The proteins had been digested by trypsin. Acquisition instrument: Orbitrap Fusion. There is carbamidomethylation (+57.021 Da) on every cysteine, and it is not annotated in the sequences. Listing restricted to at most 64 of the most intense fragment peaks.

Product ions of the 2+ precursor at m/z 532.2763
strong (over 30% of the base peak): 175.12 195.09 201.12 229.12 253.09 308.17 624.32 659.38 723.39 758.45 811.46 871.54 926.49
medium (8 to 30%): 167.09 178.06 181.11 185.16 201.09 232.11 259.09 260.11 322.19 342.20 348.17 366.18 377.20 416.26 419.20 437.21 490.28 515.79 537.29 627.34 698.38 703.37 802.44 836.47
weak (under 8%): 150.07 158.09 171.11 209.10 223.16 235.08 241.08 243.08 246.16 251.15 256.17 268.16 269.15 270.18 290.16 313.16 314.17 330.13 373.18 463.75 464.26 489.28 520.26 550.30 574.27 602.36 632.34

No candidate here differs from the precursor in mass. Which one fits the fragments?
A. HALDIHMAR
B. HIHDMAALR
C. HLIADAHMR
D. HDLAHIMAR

D
Per candidate, the matched b and y ions number 11 for A, 4 for B, 5 for C and 14 for D.

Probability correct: 0.99
Peak identities:
158.09 → y1-17
175.12 → y1
235.08 → b2-18
246.16 → y2
253.09 → b2
314.17 → y5(2+)
322.19 → internal LAH
348.17 → b3-18
366.18 → b3
377.20 → y3
419.20 → b4-18
437.21 → b4
463.75 → y8(2+)
490.28 → y4
574.27 → b5
627.34 → y5
698.38 → y6
811.46 → y7
926.49 → y8